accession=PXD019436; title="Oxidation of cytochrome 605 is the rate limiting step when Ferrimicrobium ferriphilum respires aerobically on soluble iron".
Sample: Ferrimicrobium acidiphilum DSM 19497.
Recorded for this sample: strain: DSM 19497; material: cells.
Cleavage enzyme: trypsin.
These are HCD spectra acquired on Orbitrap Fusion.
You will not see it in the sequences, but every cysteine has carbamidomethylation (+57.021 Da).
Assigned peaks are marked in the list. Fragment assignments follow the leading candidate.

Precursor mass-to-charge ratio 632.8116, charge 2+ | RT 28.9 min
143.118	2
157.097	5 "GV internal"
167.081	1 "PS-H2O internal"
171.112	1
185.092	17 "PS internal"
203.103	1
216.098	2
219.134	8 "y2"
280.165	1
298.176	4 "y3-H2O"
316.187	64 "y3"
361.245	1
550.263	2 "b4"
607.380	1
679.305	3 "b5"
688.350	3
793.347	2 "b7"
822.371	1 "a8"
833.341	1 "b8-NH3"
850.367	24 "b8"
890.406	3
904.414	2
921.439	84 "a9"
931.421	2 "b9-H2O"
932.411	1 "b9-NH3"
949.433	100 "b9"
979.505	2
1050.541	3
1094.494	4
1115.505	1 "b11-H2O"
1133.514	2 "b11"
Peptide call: RTYEEGGGVPSL (very high)
Molecular formula: C54H85N15O20
Error: -0.7 ppm
Bonds covered: 7 of 11
Protein match: Ketol-acid reductoisomerase (NADP(+)) (ilvC, A0A0D8FW30)
Position in protein: 139-150
Measured neutral mass: 1263.609 Da